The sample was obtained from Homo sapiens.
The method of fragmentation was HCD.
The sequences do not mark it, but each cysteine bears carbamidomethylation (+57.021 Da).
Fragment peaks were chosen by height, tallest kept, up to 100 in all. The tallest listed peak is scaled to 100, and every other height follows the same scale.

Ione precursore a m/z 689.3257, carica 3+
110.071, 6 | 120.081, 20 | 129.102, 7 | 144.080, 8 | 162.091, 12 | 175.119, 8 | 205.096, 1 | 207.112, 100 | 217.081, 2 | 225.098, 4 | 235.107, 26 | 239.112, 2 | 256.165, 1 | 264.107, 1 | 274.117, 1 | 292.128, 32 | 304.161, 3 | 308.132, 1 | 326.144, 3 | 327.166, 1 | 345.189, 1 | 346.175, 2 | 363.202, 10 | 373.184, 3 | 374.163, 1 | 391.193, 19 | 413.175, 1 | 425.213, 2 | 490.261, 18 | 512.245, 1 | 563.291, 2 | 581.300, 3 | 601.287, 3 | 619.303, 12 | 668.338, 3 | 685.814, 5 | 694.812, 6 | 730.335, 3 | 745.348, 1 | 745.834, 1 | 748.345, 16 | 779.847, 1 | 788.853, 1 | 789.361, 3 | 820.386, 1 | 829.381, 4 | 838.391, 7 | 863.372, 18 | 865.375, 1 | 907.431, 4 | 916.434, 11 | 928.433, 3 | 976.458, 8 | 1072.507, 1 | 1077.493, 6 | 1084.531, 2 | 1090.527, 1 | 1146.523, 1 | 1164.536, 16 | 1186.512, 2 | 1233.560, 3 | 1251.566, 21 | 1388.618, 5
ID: SFGVVSTHSSTLDEEVSER - firm
Modified residues: none
Elemental formula: C86H136N24O35
Precursor error: -2.3 ppm
Intensity explained: 88%
Source protein: Protein FAM135B (FAM135B, Q49AJ0)
Organism: Homo sapiens
Measured neutral mass: 2064.955 Da
Order not shown by the fragments: S1-F2, S6-T7
Peak annotations: [(110.071, "immonium H"), (120.081, "immonium F"), (175.119, "y1"), (205.096, "internal FG"), (207.112, "a2"), (217.081, "internal SE"), (225.098, "internal HS"), (235.107, "b2"), (239.112, "internal TH"), (256.165, "internal GVV"), (274.117, "b3-H2O"), (292.128, "b3"), (304.161, "y2"), (308.132, "internal STH-H2O"), (326.144, "internal STH"), (363.202, "a4"), (373.184, "b4-H2O"), (374.163, "y3-NH3"), (391.193, "b4"), (413.175, "internal STHS"), (425.213, "internal VSTH"), (490.261, "b5"), (601.287, "y5-H2O"), (619.303, "y5"), (685.814, "y12-H2O 2+"), (694.812, "y12 2+"), (730.335, "y6-H2O"), (748.345, "y6"), (779.847, "b15-H2O 2+"), (788.853, "b15 2+"), (829.381, "b16-H2O 2+"), (838.391, "b16 2+"), (863.372, "y7"), (907.431, "y17-H2O 2+"), (916.434, "y17 2+"), (976.458, "y8"), (1072.507, "b11-H2O"), (1077.493, "y9"), (1146.523, "y10-H2O"), (1164.536, "y10"), (1233.560, "y11-H2O"), (1251.566, "y11"), (1388.618, "y12")]